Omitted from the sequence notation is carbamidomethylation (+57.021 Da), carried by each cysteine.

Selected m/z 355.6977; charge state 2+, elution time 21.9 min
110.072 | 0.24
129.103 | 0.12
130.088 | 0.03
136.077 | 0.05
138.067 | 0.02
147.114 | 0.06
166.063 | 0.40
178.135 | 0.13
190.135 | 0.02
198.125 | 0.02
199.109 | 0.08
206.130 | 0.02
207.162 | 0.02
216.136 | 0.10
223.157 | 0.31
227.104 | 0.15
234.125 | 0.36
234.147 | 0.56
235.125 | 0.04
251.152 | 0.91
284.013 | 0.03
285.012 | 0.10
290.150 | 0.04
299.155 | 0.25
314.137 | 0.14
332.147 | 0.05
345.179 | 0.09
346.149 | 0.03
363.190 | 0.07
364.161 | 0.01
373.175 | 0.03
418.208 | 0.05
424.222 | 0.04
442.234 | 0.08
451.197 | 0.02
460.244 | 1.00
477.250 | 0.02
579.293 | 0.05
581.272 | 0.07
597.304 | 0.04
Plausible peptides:
#1 LHPESK - confident
PTMs: none
Molecular formula: C31H51N9O10
Calculated monoisotopic mass: 709.3759 Da
Intensity explained: 74%
Bonds covered: 5 of 5
Measured neutral mass: 709.381 Da
Order not shown by the fragments: none
Peak identities:
| m/z | ion |
|---|---|
| 110.072 | imm(H) |
| 129.103 | y1-H2O |
| 130.088 | y1-NH3 |
| 147.114 | y1 |
| 199.109 | int(PE-CO) |
| 216.136 | y2-H2O |
| 223.157 | a2 |
| 227.104 | int(PE) |
| 234.147 | y2 |
| 251.152 | b2 |
| 290.150 | y5-H2O 2+ |
| 299.155 | y5 2+ |
| 314.137 | int(PES) |
| 345.179 | y3-H2O |
| 363.190 | y3 |
| 442.234 | y4-H2O |
| 451.197 | int(HPES) |
| 460.244 | y4 |
| 477.250 | b4 |
| 579.293 | y5-H2O |
| 597.304 | y5 |

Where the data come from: The sample derives from Homo sapiens. Digestion of the proteins employed trypsin. Precursors were fragmented using HCD.